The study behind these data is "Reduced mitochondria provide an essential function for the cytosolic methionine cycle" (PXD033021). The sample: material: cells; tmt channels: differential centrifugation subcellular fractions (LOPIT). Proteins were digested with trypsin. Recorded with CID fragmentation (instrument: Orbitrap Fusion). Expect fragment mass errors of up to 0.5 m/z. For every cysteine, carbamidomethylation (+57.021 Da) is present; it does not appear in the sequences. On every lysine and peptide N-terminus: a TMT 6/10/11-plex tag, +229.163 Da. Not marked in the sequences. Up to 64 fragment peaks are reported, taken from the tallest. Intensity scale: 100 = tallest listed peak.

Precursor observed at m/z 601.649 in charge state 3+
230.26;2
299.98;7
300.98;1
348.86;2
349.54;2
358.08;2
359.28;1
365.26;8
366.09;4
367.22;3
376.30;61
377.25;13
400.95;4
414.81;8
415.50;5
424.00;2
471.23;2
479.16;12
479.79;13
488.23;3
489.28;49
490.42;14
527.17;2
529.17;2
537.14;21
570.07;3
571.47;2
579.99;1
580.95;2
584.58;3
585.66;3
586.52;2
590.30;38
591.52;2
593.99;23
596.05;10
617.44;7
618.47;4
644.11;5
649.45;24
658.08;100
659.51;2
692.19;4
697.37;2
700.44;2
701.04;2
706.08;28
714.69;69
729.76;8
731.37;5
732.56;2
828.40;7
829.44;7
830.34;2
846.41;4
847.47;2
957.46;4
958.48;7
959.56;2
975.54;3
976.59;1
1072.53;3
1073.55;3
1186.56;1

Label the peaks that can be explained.
376.30  y1
489.28  y2
617.44  y3
731.37  y4
846.41  y5
975.54  y6
488.23  y6(2+)
365.26  b4(2+)
828.40  b5
957.46  b6
479.16  b6(2+)
1072.53  b7
537.14  b7(2+)
1186.56  b8
593.99  b8(2+)
658.08  b9(2+)
714.69  b10(2+)
829.44  y5-NH3
958.48  y6-NH3
596.05  prec-H2O(3+)
377.25  y1 13C
490.42  y2 13C
618.47  y3 13C
732.56  y4 13C
830.34  y5-NH3 13C
847.47  y5 13C
959.56  y6-NH3 13C
976.59  y6 13C
1073.55  b7 13C

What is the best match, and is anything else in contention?
HCAMVEDNQLK
Conf.: 99%

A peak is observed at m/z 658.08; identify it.
mz=658.08; ion=b9(2+); description=the first 9 residues (HCAMVEDNQ), charge 2+

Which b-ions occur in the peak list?
b4, b5, b6, b7, b8, b9 and b10.

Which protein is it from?
Coatomer subunit beta (PAPYR_2611, A0ABQ8US33), residues 50 to 60.